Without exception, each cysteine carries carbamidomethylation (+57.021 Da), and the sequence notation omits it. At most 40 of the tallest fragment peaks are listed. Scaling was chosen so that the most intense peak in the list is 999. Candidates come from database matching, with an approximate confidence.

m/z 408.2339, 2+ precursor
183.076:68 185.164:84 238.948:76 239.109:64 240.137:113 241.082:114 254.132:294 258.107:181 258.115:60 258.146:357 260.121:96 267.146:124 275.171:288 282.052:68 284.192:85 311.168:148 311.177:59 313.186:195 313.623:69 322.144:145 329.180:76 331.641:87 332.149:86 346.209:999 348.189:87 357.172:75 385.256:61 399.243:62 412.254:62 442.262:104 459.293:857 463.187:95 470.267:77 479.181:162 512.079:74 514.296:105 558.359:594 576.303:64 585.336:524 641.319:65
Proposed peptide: EQVIAQK
Certainty: 98%
Modifications: none; Formula: C35H62N10O12; Theoretical neutral mass: 814.4549 Da; Precursor error: -2.0 ppm; Cleavages seen: 4 of 6; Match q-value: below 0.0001; From protein: Glutathione synthetase (gshB, Q9ABS9); Residues: 194-200; Species: Caulobacter vibrioides; Order not fixed by the main ion series: E1-Q2, Q6-K7
What each peak is:
y2 275.171
y3 346.209
y4 459.293
y5 558.359
b2 258.107
b3 357.172
b4 470.267
y2-NH3 258.146
y4-NH3 442.262
b2-NH3 241.082
a3 329.180
int IAQ 313.186
int QVIA 412.254

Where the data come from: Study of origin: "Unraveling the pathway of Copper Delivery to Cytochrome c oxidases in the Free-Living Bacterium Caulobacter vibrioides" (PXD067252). Sample from Caulobacter vibrioides NA1000. Sample details: strain: NA1000; material: whole cells. Proteins were subjected to digestion with trypsin. The spectra were recorded on timsTOF Pro.